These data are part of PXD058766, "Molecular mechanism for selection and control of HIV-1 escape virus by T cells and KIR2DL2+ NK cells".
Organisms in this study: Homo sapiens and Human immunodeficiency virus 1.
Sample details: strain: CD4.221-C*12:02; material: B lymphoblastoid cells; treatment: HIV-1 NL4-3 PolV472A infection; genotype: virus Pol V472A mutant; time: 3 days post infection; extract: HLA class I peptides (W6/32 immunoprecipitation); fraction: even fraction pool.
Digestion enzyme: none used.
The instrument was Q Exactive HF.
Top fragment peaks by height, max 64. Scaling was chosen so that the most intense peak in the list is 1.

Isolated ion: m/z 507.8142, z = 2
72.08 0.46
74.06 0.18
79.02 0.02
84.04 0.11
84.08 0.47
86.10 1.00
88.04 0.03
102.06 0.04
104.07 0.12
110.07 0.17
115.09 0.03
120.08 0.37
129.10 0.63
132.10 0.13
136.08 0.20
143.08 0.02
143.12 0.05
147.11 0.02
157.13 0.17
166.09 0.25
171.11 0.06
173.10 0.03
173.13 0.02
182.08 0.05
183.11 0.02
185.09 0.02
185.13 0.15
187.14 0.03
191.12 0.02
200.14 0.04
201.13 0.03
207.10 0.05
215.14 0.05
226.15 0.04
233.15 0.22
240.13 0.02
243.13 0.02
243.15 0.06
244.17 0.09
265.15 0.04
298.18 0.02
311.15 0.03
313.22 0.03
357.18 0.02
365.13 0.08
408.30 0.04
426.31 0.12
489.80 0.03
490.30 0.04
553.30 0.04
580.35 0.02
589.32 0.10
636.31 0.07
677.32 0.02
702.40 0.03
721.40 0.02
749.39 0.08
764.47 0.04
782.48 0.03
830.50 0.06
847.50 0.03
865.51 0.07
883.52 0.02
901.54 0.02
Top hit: LAKLPTGTTL
Chance of being right: 0.99
Also possible: none close
Mods: none
Mass error: +1.7 ppm
Intensity explained: 45%
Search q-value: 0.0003
Protein match: DNA polymerase subunit gamma-1 (POLG, P54098)
Location: 631-640
Organism: Homo sapiens
Measured neutral mass: 1013.614 Da
Peak annotations: 132.10 (y1); 233.15 (y2); 589.32 (y6); 702.40 (y7); 830.50 (y8); 901.54 (y9); 185.13 (b2); 313.22 (b3); 426.31 (b4); 782.48 (b8); 883.52 (b9); 215.14 (y2-H2O); 408.30 (b4-H2O); 764.47 (b8-H2O); 865.51 (b9-H2O); 157.13 (a2); 357.18 (int(PTGT)); 74.06 (immonium T); 84.08 (immonium K-NH3); 86.10 (immonium L/I)